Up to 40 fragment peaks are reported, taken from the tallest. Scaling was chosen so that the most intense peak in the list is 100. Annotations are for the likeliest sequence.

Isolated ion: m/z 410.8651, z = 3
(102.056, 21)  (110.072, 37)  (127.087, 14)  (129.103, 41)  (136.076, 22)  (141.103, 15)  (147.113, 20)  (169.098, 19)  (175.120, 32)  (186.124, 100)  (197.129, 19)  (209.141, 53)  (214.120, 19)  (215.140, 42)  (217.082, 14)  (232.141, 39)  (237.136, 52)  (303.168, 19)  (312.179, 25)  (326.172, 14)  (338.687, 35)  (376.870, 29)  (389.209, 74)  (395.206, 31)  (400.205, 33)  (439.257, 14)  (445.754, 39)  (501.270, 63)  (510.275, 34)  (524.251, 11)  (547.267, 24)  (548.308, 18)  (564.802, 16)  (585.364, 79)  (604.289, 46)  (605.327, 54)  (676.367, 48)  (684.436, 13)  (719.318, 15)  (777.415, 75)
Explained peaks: 102.056 = Imm-E, 136.076 = Imm-Y, 175.120 = y1, 232.141 = y2, 326.172 = b3-NH3, 395.206 = y3, 524.251 = y4
Candidate: VKDYSNEYGR
How sure: probable, 90%
Calculated mass: 1229.5677 Da
Precursor error: +4.7 ppm
Intensity explained: 12%
Backbone bonds with an ion: 4 of 9
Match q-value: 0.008
Protein: Uncharacterized protein (DVU_3273, Q726A0)
Species: Nitratidesulfovibrio vulgaris
Likely interfering peptide: NVEITAGHVHR, 3+, precursor 411.56. Ions: 214.120 = b2, 312.179 = y2, 548.308 = y4, 605.327 = y5, 676.367 = y6, 777.415 = y7

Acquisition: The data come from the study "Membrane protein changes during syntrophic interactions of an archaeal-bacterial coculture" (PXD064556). Species listed for the study: Nitratidesulfovibrio vulgaris str. Hildenborough and Methanococcus maripaludis S2. Sample details: material: whole cells; medium: CCMA medium, anaerobic, 37 °C; time: stationary phase. Proteolysis was carried out with trypsin. Note that the data were acquired on Orbitrap Exploris 480 with HCD fragmentation.